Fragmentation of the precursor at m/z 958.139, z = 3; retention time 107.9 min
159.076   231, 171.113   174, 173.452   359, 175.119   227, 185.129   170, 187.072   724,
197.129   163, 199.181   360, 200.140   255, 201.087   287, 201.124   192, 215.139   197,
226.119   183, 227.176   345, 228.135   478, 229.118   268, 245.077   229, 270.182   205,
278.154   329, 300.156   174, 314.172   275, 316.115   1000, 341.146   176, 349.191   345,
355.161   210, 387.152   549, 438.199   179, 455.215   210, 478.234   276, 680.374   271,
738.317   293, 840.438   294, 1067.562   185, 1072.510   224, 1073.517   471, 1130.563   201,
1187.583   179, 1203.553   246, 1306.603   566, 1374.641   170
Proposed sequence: ADEALNIGLVNH[+57.0215]VYPQETLMEEAMK, doubtful
Interpreted peaks: 278.154 = y2 | 349.191 = y3 | 478.234 = y4 | 738.317 = y6 | 1306.603 = y11 | 1073.517 = y18^2 | 187.072 = b2 | 316.115 = b3 | 387.152 = b4 | 159.076 = a2 | 171.113 = IG internal | 185.129 = AL internal | 197.129 = TL-H2O internal | 200.140 = LN-CO internal | 201.087 = EA internal | 215.139 = TL internal | 226.119 = PQ internal | 228.135 = LN internal | 245.077 = DE internal | 270.182 = GLV internal | 314.172 = EAL internal | 355.161 = PQE internal

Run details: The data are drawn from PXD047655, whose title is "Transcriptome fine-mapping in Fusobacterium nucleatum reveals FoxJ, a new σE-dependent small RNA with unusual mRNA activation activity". The sample was prepared from Fusobacterium nucleatum subsp. nucleatum ATCC 23726. Sample conditions: strain: ATCC 23726; material: cells; genome: NZ_CP028109.1. The protease here was trypsin. Fragmentation was carried out by HCD, with Orbitrap Fusion as the instrument.